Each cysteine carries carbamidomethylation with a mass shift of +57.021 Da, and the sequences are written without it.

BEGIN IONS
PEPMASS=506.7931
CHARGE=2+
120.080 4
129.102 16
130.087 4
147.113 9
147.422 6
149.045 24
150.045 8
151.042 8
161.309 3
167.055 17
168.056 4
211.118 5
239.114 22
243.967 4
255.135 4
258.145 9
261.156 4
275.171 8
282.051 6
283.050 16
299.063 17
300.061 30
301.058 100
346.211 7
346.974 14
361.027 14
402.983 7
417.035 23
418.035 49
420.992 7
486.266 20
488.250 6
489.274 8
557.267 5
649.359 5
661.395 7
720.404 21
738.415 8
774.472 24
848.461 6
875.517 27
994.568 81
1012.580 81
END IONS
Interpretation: HTLTTLAQK
Chance of being right: 99%
Mods: none; Elemental formula: C44H77N13O14; Mass error: +0.3 ppm; Intensity explained: 34%; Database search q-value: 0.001; From protein: Proton-coupled folate transporter (LOC113496075, A0A7E5VRL5); Position in protein: 263-271; Precursor neutral mass: 1011.572 Da
Assignments: y1 147.113; y2 275.171; y3 346.211; y6 661.395; y7 774.472; y8 875.517; b2 239.114; b7 738.415; y1-H2O 129.102; y1-NH3 130.087; y2-NH3 258.145; b7-H2O 720.404; b8-H2O 848.461; a2 211.118; parent 1012.580

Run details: Species listed for the study: Spodoptera frugiperda and Trichoplusia ni. Recorded for this sample: strain: High Five; material: cells; extract: tryptic peptides, high pH reversed-phase prefractionated; method: MaxQuant Andromeda peak list, HCD FTMS. The enzyme used for digestion was trypsin. Note that fragments of known charge are reported as if singly charged.